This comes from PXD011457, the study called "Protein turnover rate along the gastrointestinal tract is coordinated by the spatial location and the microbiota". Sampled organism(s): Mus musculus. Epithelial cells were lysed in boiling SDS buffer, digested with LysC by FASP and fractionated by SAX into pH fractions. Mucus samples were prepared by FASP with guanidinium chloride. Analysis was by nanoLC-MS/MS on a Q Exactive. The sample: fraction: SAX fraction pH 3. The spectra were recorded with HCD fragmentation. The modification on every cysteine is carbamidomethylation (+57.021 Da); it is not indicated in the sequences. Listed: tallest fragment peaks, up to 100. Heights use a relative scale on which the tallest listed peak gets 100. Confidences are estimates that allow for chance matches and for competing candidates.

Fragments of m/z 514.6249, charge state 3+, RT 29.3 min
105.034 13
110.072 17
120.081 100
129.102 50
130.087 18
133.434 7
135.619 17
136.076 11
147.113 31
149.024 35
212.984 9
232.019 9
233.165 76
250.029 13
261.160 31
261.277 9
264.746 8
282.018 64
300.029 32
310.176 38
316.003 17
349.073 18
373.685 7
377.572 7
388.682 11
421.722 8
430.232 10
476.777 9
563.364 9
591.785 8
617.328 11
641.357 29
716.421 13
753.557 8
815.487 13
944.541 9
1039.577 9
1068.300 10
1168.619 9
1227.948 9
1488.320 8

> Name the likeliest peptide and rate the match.
IFLESHVRHLYK
Estimated probability: 0.99
Next best: nothing close

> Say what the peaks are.
110.07 = imm. H; 120.08 = imm. F; 129.10 = y1-H2O; 130.09 = y1-NH3; 136.08 = imm. Y; 147.11 = y1; 233.17 = a2; 261.16 = b2; 310.18 = y2; 476.78 = y7 2+; 641.36 = y10 2+; 716.42 = y5; 815.49 = y6; 1039.58 = y8; 1168.62 = y9

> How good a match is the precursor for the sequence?
m/z calculated: 514.6244. Resulting error: +0.9 ppm.

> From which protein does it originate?
Cullin-2 (Cul2, Q9D4H8), residues 63 to 74.

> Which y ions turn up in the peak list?
y1, y2, y5, y6, y7, y8, y9 and y10.

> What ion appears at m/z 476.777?
m/z 476.777 is labelled y7 2+, which refers to the last 7 residues (HVRHLYK), charge 2+.